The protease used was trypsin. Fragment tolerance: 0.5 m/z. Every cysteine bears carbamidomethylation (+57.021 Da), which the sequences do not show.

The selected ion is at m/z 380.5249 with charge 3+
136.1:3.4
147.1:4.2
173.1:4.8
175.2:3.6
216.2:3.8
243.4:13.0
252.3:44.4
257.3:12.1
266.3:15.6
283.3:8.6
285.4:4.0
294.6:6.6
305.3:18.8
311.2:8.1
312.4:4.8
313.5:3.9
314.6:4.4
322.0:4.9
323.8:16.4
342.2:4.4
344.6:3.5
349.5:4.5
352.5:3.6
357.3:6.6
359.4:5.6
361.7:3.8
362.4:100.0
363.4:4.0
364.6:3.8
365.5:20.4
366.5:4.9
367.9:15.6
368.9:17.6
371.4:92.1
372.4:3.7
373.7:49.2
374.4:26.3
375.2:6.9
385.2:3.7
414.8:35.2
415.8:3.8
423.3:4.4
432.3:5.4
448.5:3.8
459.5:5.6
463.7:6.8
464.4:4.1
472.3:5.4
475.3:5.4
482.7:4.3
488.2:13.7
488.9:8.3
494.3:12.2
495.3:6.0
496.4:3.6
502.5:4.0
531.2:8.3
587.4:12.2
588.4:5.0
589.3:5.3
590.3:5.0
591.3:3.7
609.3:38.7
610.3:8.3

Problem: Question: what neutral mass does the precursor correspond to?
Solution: Result 1138.553 Da; calc: (m/z − 1.00728) × 3.

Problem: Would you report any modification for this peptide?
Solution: None to report.

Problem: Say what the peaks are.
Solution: y1+ 147.1, y3+ 365.5, y4+ 494.3, y5+ 609.3, y5++ 305.3, b2+ 216.2, b4+ 432.3, b5+ 531.2, b5++ 266.3, b6++ 323.8, b5-H2O++ 257.3, y3+ isotope 366.5, y5+ isotope 610.3

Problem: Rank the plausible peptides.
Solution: SKESVDEFAK - almost certain, 99%

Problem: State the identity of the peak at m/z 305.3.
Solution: m/z 305.3 represents y5++, namely the last 5 residues (DEFAK), charge 2+.

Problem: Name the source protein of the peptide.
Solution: Golgi resident protein GCP60 (CGI_10013441, K1QT36), residues 23 to 32.

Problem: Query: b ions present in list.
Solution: b2, b4, b5 and b6.

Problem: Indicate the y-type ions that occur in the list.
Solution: y1, y3, y4 and y5.